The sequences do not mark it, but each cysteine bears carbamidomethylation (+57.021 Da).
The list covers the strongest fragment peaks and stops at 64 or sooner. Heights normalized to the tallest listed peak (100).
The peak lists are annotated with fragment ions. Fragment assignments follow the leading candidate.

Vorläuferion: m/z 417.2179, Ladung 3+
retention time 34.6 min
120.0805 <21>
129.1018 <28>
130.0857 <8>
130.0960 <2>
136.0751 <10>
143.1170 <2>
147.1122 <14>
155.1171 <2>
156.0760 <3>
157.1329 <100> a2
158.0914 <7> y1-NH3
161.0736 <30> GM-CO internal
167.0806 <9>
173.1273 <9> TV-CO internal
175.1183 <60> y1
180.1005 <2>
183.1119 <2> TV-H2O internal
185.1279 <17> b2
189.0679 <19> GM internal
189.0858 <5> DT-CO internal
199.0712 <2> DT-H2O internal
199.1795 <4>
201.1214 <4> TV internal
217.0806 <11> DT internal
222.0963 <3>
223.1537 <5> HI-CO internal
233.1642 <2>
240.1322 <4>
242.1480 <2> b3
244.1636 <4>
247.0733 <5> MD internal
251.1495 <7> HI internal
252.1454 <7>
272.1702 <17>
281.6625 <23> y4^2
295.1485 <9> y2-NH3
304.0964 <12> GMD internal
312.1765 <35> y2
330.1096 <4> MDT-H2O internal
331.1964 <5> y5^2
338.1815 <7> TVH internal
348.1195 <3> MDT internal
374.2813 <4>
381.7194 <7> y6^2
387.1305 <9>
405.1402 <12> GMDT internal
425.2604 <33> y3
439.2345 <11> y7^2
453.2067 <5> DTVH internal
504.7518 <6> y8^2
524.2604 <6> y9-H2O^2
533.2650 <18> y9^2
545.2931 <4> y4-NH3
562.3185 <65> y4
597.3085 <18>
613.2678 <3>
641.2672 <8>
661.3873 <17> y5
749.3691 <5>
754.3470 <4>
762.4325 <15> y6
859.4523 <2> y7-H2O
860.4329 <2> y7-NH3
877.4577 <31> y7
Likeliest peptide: ALGMDTVHIHR
Assignment confidence: 99%
Competing matches: none close
Elemental formula: C53H88N18O15S
Share of listed intensity explained: 76%
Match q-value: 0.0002
Precursor neutral mass: 1248.632 Da
Residues the ladder does not order: A1-L2

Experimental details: Sample: Mus musculus. Recorded for this sample: material: male germ cells; fraction: fraction 3. The proteins had been digested by trypsin. Measured on Q Exactive HF (HCD).